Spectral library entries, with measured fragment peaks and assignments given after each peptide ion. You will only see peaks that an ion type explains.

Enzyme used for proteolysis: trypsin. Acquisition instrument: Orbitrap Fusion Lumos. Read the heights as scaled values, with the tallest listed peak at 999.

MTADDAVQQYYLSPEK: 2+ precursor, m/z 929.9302
205.100[240] a2
215.085[273] b2-H2O
233.095[167] b2
258.145[136] y2-H2O
286.123[124] b3-H2O
288.119[123] int TAD
302.098[399] int ADD
373.208[913] y3
442.230[160] y4-H2O
460.241[999] y4
514.266[171] y8++
573.325[184] y5
899.449[271] y7
1010.487[127] y8-NH3
1027.508[151] y8
1138.541[262] y9-NH3
1155.572[175] y9
1254.628[187] y10
Chance of being right: 99%

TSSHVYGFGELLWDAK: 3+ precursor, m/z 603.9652
218.150[510] y2
258.107[503] b3-H2O
333.178[448] y3
413.182[464] b4
512.246[523] b5
519.258[999] y4
632.336[874] y5
908.422[452] a9
931.488[585] y8
936.422[526] b9
1065.451[786] b10
Chance of being right: 99%

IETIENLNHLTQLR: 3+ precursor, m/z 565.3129
175.119[141] y1
215.139[653] a2
243.134[352] b2
244.093[86] int EN
326.172[101] b3-H2O
344.181[87] b3
517.310[350] y4
630.393[343] y5
767.453[524] y6
864.463[79] y7-NH3
881.495[718] y7
994.578[265] y8
1108.620[584] y9
1219.649[337] y10-H2O
1237.665[999] y10
1350.748[251] y11
1451.796[579] y12
1562.823[257] y13-H2O
1580.838[224] y13
Chance of being right: 99%

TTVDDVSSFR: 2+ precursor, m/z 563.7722
120.081[36] F immonium
173.129[189] int TV-CO
175.108[194] a2
175.120[77] y1
185.092[190] b2-H2O
201.124[51] int TV
203.103[187] b2
284.161[74] b3-H2O
305.161[38] y2-NH3
330.130[68] int VDD
409.219[37] y3
479.226[34] y4-NH3
496.252[272] y4
595.320[399] y5
710.346[461] y6
807.364[34] y7-H2O
825.374[999] y7
924.443[852] y8
1025.492[78] y9
Chance of being right: 99%

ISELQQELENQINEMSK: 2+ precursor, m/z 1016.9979
183.112[282] b2-H2O
199.071[139] int SE-H2O
201.123[165] b2
217.082[271] int SE
234.145[349] y2
242.149[311] int LQ
243.108[156] int NQ
243.135[159] int EL
244.093[193] int EN
312.155[961] b3-H2O
330.166[647] b3
357.176[164] int LEN
365.184[384] y3
458.225[169] int SELQ
482.224[185] y8++
485.234[138] int LENQ
494.226[299] y4
608.269[999] y5
721.350[454] y6
849.409[231] y7
963.453[491] y8
1092.486[473] y9
1205.574[483] y10
1334.637[197] y11
1445.657[200] y12-NH3
Chance of being right: 99%

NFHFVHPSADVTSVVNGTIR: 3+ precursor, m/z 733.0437
175.119[265] y1
215.139[100] int TI
234.123[219] a2
235.119[99] int HP
285.135[196] int FH
371.156[501] int PSAD
381.165[194] b3-H2O
384.203[225] int HFV
399.177[323] b3
446.271[153] y4
521.257[117] int HFVH
546.246[309] b4
560.313[445] y5
645.312[310] b5
659.381[655] y6
758.450[337] y7
782.374[356] b6
845.480[825] y8
946.529[999] y9
1045.595[215] y10
1152.535[829] b10
1160.617[164] y11
1231.650[109] y12
1318.679[178] y13
1415.748[121] y14
Chance of being right: 99%